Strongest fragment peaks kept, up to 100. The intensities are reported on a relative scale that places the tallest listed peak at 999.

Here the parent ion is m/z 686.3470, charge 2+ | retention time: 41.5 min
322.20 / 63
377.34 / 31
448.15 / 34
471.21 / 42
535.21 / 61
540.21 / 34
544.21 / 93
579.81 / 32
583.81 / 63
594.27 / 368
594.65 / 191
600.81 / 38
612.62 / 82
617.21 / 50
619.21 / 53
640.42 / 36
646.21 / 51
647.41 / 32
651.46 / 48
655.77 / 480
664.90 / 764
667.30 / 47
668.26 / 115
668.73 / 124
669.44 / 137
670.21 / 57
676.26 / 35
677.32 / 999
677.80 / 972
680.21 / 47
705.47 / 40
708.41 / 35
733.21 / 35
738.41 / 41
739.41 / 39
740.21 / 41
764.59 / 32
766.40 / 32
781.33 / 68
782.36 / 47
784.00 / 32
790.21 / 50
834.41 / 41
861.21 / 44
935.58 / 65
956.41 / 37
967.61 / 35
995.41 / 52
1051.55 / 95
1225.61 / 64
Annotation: 322.20 b3, 377.34 y3, 448.15 y4, 594.27 y10++, 667.30 b6, 677.32 prec-H2O++, 705.47 y6, 738.41 b7, 834.41 y7, 935.58 y8, 995.41 b9, 1225.61 b11
Best hit: AIHDTEAWATEK (confident)
Error: +23.9 ppm
Matched intensity: 30%
Source protein: Response regulator receiver modulated CBS domain protein (dsmv_1947, S7V4J1)
Measured neutral mass: 1370.679 Da
Order taken from the database: A1-I2, T10-E11

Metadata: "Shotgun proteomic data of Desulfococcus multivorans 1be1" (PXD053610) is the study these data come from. Source species: Desulfococcus multivorans DSM 2059. Conditions of this sample: strain: 1be1 (DSM 2059); material: cells; extract: whole-cell lysate, tryptic digest (soluble proteins, shotgun). Enzyme used for proteolysis: trypsin. Acquired on Bruker Daltonics amaZon series. Low-resolution MS/MS; allow 0.5 m/z on fragment masses.